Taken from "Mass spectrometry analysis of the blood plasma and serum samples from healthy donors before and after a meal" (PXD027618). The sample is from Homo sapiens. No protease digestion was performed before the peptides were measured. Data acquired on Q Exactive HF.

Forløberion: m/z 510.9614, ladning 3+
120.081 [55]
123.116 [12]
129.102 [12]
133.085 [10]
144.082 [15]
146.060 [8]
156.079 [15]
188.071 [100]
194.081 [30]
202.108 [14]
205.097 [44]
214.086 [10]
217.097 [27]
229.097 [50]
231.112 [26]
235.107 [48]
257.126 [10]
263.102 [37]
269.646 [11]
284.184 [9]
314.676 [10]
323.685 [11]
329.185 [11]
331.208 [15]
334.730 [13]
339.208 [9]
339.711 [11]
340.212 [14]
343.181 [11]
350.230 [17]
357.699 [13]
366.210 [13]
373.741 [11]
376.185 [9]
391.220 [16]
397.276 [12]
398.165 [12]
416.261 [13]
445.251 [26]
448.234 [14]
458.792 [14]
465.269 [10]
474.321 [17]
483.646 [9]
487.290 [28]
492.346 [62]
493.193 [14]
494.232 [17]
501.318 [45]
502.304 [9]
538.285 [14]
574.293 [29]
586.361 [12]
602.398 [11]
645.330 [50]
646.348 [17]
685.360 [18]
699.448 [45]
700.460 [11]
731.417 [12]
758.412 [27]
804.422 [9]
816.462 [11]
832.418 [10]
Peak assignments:
602.398,y5
699.448,y6
350.230,y6^2+
391.220,b3
538.285,b4
269.646,b4^2+
685.360,b5
343.181,b5^2+
832.418,b6
804.422,a6
120.081,immonium F
Sequence: RPHFFFPKSRIV - fairly high, 90%
PTMs: none
Elemental formula: C75H111N21O14
Calculated mass: 1529.8619 Da
Precursor mass error: +0.3 ppm
Matched intensity: 17%
Cleavages seen: 5 of 11
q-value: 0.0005
Precursor neutral mass: 1529.862 Da
Residues whose order the peaks leave open: R1-H3, K8-V12